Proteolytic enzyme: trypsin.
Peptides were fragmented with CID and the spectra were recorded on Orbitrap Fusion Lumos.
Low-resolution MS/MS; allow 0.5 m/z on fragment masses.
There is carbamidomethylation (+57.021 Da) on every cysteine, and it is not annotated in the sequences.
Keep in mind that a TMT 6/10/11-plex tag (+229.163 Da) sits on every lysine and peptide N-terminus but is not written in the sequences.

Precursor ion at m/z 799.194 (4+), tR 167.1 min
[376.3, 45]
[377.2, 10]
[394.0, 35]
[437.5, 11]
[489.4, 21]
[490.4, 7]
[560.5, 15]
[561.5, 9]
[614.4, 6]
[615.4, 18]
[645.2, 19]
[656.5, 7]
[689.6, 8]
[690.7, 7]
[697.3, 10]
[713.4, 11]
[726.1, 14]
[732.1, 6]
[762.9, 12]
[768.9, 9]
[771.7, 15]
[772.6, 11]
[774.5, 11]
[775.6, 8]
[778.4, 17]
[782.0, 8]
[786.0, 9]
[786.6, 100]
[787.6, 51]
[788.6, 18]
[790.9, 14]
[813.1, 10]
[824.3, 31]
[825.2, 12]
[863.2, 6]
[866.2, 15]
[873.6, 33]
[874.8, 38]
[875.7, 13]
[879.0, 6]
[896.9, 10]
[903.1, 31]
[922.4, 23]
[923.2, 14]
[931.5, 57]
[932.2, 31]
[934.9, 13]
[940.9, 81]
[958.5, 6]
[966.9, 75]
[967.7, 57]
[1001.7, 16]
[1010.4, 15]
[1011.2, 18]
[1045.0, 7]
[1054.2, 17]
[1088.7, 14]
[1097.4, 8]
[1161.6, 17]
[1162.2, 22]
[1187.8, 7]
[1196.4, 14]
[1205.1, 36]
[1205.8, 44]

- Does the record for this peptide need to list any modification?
  Nope.

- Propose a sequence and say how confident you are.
  NAQAPLALTESHLATLASSSQSPEAIK
Confidence in the match: firm, 99%

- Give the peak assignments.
  376.3 = y1, 489.4 = y2, 560.5 = y3, 689.6 = y4, 786.6 = y5, 394.0 = y5(2+), 873.6 = y6, 437.5 = y6(2+), 1001.7 = y7, 1088.7 = y8, 774.5 = y13(2+), 790.9 = y21(3+), 614.4 = b4, 732.1 = b12(2+), 874.8 = b15(2+), 931.5 = b16(2+), 966.9 = b17(2+), 1010.4 = b18(2+), 1097.4 = b20(2+), 1161.6 = b21(2+), 1205.1 = b22(2+), 824.3 = b14(2+) or b6, 377.2 = y1 isotope, 490.4 = y2 isotope, 787.6 = y5 isotope